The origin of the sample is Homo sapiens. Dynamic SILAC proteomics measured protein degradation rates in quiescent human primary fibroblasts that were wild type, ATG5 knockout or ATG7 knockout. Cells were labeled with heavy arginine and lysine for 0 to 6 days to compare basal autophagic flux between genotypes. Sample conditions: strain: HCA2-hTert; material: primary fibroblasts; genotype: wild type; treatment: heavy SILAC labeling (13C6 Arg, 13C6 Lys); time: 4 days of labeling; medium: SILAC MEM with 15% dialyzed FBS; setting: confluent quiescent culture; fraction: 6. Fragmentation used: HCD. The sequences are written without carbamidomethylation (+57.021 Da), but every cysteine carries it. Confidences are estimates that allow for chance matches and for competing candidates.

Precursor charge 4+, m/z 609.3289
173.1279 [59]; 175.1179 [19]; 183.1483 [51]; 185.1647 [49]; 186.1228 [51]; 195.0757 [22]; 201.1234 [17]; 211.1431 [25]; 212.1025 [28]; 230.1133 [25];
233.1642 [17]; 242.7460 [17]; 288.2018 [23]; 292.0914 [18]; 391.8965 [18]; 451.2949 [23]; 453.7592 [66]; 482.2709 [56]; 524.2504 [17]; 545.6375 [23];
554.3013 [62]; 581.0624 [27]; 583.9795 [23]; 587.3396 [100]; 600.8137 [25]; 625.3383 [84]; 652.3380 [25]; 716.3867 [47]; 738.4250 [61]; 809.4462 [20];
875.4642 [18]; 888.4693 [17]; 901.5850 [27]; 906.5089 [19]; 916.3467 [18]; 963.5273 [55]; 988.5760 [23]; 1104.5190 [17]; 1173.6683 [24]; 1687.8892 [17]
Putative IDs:
1) NPNFLVDFGKEPLGPALAHELR 99%
Formula: C112H172N30O31; Mass error: +2.5 ppm; From protein: Methanethiol oxidase (SELENBP1, Q13228); Residues whose order the peaks leave open: N1-P2, N3-V6, F8-E11, P12-L13, P15-A16, H19-E20
Labelled peaks:
175.12 → y1
183.15 → int. PL-CO
186.12 → int. GK
195.08 → b2-NH3
211.14 → int. PL
212.10 → b2
288.20 → y2
391.90 → y11^3+
453.76 → y8^2+
482.27 → y9^2+
545.64 → y15^3+
554.30 → y4
583.98 → y16^3+
587.34 → y11^2+
625.34 → y5
738.43 → y6
809.45 → y15-NH3^2+
875.46 → y16^2+
906.51 → y8
963.53 → y9
1173.67 → y11